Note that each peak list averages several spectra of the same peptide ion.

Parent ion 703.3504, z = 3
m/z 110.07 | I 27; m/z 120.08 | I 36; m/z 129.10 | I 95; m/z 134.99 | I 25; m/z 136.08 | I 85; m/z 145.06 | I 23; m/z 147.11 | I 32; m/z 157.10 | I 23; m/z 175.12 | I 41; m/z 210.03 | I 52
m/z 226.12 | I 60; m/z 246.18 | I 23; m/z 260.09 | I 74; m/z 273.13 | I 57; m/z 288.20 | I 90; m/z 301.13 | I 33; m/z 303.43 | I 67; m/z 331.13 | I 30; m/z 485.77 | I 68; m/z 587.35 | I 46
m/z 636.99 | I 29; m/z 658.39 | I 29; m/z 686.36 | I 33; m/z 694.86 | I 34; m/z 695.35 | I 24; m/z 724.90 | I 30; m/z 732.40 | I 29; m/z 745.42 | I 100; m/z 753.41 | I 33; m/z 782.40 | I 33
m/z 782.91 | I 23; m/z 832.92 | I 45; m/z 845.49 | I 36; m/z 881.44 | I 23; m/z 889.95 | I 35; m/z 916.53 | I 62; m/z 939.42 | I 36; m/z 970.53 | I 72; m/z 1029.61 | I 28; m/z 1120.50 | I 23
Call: SGNANTDYNAAIALVQDKSR
Probability: 0.99
Other contenders: none close
Modifications: none
Calculated mass: 2107.0294 Da
Explained intensity: 30%
Cleavages seen: 10 of 19
From protein: Cell division coordinator CpoB (cpoB, P45955)
Location: 139-158
Taxon: Escherichia coli
Order not fixed by the main ion series: S1-G2, N3-A4, Y8-A11, V15-S19
Matched peaks:
m/z 110.07 | I 27 | assignment none; m/z 120.08 | I 36 | assignment none; m/z 129.10 | I 95 | assignment none; m/z 134.99 | I 25 | assignment none; m/z 136.08 | I 85 | assignment imm(Y); m/z 145.06 | I 23 | assignment b2; m/z 147.11 | I 32 | assignment none; m/z 157.10 | I 23 | assignment none; m/z 175.12 | I 41 | assignment y1; m/z 210.03 | I 52 | assignment none
m/z 226.12 | I 60 | assignment none; m/z 246.18 | I 23 | assignment none; m/z 260.09 | I 74 | assignment none; m/z 273.13 | I 57 | assignment none; m/z 288.20 | I 90 | assignment none; m/z 301.13 | I 33 | assignment none; m/z 303.43 | I 67 | assignment none; m/z 331.13 | I 30 | assignment internal NTD; m/z 485.77 | I 68 | assignment none; m/z 587.35 | I 46 | assignment none
m/z 636.99 | I 29 | assignment none; m/z 658.39 | I 29 | assignment none; m/z 686.36 | I 33 | assignment none; m/z 694.86 | I 34 | assignment none; m/z 695.35 | I 24 | assignment none; m/z 724.90 | I 30 | assignment y13(2+); m/z 732.40 | I 29 | assignment y6; m/z 745.42 | I 100 | assignment none; m/z 753.41 | I 33 | assignment none; m/z 782.40 | I 33 | assignment y14(2+)
m/z 782.91 | I 23 | assignment y14(2+) M+1; m/z 832.92 | I 45 | assignment y15(2+); m/z 845.49 | I 36 | assignment y7; m/z 881.44 | I 23 | assignment y16-NH3(2+); m/z 889.95 | I 35 | assignment y16(2+); m/z 916.53 | I 62 | assignment y8; m/z 939.42 | I 36 | assignment none; m/z 970.53 | I 72 | assignment none; m/z 1029.61 | I 28 | assignment y9; m/z 1120.50 | I 23 | assignment none

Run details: The sample was obtained from Escherichia coli. Precursor fragmentation: HCD.